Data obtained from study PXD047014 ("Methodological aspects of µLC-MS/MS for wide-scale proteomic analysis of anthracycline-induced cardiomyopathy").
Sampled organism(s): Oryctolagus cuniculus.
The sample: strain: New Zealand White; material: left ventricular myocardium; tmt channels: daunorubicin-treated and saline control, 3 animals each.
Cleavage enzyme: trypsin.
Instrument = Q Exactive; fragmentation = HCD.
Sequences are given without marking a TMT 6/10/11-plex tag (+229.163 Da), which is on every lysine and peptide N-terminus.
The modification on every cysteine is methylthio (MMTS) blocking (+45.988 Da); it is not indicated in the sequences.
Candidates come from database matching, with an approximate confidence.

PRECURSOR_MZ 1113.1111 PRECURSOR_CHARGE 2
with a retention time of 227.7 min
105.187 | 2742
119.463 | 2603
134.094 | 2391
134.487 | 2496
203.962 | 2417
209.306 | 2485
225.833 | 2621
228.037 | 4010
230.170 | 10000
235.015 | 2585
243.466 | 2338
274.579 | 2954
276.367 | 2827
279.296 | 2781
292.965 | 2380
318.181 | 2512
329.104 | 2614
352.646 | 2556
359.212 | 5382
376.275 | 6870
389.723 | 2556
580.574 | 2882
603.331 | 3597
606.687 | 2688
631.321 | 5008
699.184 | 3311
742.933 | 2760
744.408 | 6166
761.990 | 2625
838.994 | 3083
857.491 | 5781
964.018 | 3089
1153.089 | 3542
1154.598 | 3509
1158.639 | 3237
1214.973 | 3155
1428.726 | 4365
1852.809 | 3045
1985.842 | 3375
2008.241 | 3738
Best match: EANSIIITPGYGLCAAK - 90%
PTMs: only the fixed ones; Precursor mass error: +3.4 ppm; Share of listed intensity explained: 33%; Cleavages seen: 6 of 16; Source protein: NAD(P) transhydrogenase, mitochondrial (NNT, A0A5F9CG18); Protein's organism: Oryctolagus cuniculus; Order not fixed by the main ion series: A2-S4, I7-T8, P9-A16
Labelled peaks:
whole tag 230.170
b1 359.212
y1 376.275
a4 603.331
b4 631.321
b5 744.408
b6 857.491
y9 1154.598